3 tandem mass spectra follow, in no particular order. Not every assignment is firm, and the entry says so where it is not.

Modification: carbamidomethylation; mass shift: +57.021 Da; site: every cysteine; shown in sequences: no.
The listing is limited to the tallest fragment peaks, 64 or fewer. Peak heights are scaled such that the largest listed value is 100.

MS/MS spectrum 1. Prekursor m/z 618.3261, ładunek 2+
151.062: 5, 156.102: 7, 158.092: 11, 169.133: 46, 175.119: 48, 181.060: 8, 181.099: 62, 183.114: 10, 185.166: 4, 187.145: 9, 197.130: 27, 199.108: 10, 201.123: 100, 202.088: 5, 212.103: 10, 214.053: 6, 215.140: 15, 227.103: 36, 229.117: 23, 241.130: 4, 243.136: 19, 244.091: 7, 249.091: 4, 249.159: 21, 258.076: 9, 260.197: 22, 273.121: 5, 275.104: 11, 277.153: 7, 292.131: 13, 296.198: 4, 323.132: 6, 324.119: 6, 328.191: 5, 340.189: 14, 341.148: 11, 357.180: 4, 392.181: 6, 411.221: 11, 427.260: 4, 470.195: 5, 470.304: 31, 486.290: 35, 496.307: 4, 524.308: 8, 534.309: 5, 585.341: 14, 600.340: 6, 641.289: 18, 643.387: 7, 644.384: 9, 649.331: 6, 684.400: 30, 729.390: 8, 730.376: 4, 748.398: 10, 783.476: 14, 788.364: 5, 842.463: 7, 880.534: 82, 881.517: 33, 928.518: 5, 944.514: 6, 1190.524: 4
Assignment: YQPVVDLVM[+15.9949]R [90%]
Measured neutral mass: 1234.638 Da
Ions assigned: 175.119 = y(1), 470.304 = y(4)-CH4SO, 684.400 = y(6)-CH4SO, 783.476 = y(7)-CH4SO, 292.131 = b(2), 158.092 = y(1)-NH3, 275.104 = b(2)-NH3, 748.398 = y(6), 944.514 = y(8), 649.331 = y(5), 534.309 = y(4)

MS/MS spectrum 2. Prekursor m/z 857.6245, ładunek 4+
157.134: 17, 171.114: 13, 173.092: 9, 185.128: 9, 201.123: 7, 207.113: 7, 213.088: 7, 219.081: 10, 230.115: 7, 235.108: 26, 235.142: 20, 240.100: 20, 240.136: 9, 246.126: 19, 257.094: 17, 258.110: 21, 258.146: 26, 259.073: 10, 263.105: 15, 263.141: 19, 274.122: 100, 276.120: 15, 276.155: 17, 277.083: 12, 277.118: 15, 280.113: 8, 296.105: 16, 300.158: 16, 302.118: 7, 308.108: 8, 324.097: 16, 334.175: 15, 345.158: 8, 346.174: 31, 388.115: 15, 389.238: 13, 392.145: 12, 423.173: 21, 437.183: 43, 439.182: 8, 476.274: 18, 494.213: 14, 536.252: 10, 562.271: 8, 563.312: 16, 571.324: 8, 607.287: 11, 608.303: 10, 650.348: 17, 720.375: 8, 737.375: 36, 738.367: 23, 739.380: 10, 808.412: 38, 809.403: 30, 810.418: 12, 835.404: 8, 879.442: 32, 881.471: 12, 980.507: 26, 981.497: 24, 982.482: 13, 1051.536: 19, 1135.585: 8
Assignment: YSFLHDSQTSFCFSDSIPTPSNM[+15.9949]EETQQK [60%]
Measured neutral mass: 3426.469 Da
Ions assigned: 258.146 = y(2)-NH3
Probable second peptide in the scan: LCYVALDFEQEM[+15.9949]ATAASSSSLEK/3 at m/z 856.06, with 274.122 = b(2), 276.155 = y(2), 389.238 = y(3), 437.183 = b(3), 476.274 = y(4), 536.252 = b(4), 607.287 = b(5), 720.375 = b(6), 835.404 = b(7), 879.442 = y(9)

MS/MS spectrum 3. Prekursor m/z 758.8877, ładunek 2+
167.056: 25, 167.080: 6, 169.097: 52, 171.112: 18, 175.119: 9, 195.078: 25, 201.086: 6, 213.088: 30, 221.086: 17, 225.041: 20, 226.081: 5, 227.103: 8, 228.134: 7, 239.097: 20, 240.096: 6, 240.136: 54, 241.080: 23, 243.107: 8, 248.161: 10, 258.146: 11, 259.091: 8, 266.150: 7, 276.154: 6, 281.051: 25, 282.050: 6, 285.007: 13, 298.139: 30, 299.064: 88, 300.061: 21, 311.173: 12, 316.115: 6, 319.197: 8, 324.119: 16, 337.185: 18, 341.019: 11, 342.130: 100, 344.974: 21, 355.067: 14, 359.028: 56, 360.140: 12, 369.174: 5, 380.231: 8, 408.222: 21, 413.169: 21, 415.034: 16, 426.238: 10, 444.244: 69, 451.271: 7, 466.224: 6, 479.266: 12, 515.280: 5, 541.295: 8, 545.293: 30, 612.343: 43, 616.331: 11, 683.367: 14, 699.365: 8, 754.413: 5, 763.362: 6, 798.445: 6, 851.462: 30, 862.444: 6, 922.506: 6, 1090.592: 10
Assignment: VALNQEVM[+15.9949]APEATK [90%]
Measured neutral mass: 1515.761 Da
Ions assigned: 545.293 = y(5), 171.112 = b(2), 616.331 = y(6), 248.161 = y(2), 380.231 = b(4)-H2O, 319.197 = y(3), 699.365 = y(7)-CH4SO, 763.362 = y(7), 862.444 = y(8), 754.413 = b(7)

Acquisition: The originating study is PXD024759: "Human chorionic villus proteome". The sample material stems from Homo sapiens. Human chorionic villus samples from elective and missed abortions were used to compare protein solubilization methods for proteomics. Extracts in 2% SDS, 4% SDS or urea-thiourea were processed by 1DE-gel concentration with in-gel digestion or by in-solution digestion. Recorded for this sample: material: chorionic villus. Protein cleavage by trypsin. Instrument: Q Exactive.